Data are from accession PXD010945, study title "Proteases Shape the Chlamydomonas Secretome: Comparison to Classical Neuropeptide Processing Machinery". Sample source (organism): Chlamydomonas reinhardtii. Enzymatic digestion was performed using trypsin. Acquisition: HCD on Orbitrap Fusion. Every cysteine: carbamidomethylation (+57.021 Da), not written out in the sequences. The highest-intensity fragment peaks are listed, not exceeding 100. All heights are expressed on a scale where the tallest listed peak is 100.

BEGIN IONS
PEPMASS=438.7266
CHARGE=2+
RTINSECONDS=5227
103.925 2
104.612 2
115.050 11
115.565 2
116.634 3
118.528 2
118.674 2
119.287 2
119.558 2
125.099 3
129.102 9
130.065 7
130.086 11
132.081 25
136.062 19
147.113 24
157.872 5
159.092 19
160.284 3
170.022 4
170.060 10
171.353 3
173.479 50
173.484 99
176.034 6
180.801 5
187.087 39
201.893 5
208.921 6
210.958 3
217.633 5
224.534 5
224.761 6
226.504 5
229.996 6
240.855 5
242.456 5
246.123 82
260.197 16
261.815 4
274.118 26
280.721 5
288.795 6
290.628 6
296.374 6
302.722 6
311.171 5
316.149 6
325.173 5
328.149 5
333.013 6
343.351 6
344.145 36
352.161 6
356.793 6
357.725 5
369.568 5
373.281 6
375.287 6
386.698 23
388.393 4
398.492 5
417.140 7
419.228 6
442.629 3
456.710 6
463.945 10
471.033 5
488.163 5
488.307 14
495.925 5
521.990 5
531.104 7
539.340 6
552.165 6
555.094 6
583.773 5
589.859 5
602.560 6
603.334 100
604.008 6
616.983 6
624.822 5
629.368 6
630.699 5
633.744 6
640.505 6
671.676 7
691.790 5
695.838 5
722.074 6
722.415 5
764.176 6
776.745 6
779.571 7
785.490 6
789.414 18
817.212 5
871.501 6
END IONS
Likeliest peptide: SWDDLLK - firm, 99%
Precursor mass error: -0.3 ppm
Explained intensity: 37%
Bonds covered: 6 of 6
Observed mass: 875.439 Da
Residues whose order the peaks leave open: none
Fragment annotation:
y(1)-H2O+	129.102
y(1)-NH3+	130.086
y(1)+	147.113
imm. W	159.092
a(2)+	246.123
y(2)+	260.197
b(2)+	274.118
int DDL	344.145
y(3)+	373.281
y(6)-NH3++	386.698
int WDD	417.140
y(4)+	488.307
y(5)+	603.334
y(6)+	789.414